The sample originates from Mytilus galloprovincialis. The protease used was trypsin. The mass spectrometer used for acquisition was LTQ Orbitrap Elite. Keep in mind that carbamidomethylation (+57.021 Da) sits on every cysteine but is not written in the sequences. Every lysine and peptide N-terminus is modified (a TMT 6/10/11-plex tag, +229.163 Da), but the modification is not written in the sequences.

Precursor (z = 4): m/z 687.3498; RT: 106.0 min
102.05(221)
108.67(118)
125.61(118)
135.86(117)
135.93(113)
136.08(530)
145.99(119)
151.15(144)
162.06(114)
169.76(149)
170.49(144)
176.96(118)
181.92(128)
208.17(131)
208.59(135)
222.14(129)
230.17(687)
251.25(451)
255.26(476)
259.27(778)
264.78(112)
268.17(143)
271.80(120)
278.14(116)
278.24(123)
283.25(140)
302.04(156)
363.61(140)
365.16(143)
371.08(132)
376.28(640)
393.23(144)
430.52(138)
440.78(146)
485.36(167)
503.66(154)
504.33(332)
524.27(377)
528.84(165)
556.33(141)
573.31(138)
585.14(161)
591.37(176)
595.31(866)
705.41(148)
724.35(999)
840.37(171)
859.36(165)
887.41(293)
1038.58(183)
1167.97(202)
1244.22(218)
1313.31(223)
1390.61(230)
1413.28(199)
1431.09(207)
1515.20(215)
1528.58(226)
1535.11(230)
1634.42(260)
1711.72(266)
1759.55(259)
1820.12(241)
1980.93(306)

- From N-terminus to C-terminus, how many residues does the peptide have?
  A total of 20 residues.

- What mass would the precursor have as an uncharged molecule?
  M = (m/z − 1.00728) × 4 = 2745.370 Da.

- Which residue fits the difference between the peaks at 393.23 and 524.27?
  That is a gap of 131.04, so it matches methionine (M) (residue mass 131.04).

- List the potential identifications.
  YMAEYSSEEARPGIVENSQK, confident, 99%

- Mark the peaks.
  immonium E 102.05 | immonium Y 136.08 | tag ion 230.17 | internal-PGI 268.17 | y1 376.28 | b1 393.23 | y2 504.33 | b2 524.27 | y3 591.37 | b3 595.31 | y4 705.41 | b4 724.35 | b5 887.41 | b10 1390.61